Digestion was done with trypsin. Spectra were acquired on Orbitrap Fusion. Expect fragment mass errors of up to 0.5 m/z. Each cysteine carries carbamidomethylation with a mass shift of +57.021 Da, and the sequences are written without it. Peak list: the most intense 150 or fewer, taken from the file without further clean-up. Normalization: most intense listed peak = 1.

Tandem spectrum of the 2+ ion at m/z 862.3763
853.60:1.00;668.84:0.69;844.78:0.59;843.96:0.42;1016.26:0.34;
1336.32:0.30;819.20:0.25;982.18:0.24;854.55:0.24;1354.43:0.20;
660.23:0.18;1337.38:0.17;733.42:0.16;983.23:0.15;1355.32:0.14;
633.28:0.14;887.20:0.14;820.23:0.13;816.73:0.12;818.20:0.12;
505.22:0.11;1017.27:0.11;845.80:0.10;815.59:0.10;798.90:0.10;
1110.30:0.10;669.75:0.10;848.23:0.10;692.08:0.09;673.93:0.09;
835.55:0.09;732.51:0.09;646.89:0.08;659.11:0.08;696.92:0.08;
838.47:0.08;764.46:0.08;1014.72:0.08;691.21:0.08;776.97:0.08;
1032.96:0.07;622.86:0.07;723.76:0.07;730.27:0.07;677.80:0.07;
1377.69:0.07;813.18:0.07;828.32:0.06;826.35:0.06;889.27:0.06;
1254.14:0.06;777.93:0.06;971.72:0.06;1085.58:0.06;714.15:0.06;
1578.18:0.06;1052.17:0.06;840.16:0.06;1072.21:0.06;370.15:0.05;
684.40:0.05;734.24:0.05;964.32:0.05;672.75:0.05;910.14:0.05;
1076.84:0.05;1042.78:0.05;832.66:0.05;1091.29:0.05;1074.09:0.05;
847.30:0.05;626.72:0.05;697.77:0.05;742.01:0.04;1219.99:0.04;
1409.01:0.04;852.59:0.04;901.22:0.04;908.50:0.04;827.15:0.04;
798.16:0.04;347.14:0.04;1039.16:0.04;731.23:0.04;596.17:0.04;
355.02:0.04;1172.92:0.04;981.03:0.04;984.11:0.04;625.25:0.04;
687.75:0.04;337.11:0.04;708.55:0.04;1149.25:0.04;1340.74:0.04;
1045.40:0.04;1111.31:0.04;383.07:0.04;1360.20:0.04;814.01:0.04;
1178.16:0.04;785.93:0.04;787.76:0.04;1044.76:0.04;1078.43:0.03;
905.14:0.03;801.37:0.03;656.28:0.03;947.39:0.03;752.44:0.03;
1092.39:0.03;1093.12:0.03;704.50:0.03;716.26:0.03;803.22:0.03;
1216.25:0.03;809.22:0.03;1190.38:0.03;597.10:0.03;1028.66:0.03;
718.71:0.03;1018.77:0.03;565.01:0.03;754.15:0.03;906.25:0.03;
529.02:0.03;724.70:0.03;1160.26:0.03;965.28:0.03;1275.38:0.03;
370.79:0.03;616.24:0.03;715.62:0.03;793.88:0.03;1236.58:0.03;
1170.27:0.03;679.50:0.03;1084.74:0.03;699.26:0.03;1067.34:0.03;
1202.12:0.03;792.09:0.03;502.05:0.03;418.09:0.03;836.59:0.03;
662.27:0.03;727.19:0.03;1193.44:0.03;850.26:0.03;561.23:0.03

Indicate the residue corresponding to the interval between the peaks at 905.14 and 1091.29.
The step is 186.15; tryptophan (W) has residue mass 186.08 and matches it.

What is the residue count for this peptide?
Length: 14 residues.

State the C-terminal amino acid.
Lysine (K).

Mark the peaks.
347.14 y(3); 418.09 y(4); 505.22 y(5); 633.28 y(6); 668.84 y(11)^2; 714.15 a(6); 733.42 y(12)^2; 819.20 y(7); 820.23 y(7) isotope; 853.60 parent-H2O^2; 887.20 b(7)-H2O; 905.14 b(7); 964.32 y(8)-H2O; 982.18 y(8); 983.23 y(8) isotope; 1091.29 b(8); 1110.30 y(9); 1111.31 y(9) isotope; 1336.32 y(11); 1337.38 y(11) isotope

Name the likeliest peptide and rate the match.
EEEPEQYWQSAAEK (very strong, 99%)

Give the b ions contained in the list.
b7 and b8.

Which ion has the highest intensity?
The ion observed at m/z 853.60 is parent-H2O^2. It represents the whole peptide after loss of water.

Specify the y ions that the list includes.
y3, y4, y5, y6, y7, y8, y9, y11 and y12.

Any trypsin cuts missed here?
Zero.